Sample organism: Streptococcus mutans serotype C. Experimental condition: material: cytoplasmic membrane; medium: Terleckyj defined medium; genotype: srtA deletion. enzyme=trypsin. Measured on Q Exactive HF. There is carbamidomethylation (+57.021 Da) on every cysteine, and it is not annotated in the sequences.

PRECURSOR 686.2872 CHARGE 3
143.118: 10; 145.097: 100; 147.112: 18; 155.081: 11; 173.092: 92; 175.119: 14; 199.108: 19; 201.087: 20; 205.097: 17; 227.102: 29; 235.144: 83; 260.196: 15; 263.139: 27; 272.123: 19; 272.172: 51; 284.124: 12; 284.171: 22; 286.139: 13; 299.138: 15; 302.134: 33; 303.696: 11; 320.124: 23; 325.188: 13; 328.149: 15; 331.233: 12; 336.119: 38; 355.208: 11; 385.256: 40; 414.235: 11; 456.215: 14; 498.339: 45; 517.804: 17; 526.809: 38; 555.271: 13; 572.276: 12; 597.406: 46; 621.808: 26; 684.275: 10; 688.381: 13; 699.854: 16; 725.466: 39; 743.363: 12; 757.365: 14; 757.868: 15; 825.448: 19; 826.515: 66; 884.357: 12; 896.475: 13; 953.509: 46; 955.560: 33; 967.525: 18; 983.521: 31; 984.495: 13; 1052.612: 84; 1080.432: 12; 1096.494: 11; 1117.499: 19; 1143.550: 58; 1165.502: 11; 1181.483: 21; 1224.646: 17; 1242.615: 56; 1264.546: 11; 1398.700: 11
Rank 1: VYYGDMFTDDGQYM[Oxidation]AHK [90%]
PTMs: oxidation on M14
Formula: C91H125N21O30S2
Calculated monoisotopic mass: 2055.8343 Da
Precursor mass error: +2.7 ppm
Intensity explained: 12%
Bonds covered: 6 of 16
Marked peaks:
ion	m/z
y_1	147.112
y_2	284.171
y_3	355.208
y_9	1080.432
y_10	1181.483
b_2	263.139
a_2	235.144
Likely co-fragmented peptide: TAEAGLDGVVCSAHEVEAIK, 3+, precursor 686.00. Ions: b_2 173.092, y_2 260.196, b_3 302.134, y_3 331.233, y_6 688.381, y_7 825.448, y_8 896.475, y_10 1143.550, y_11 1242.615, y_13 1398.700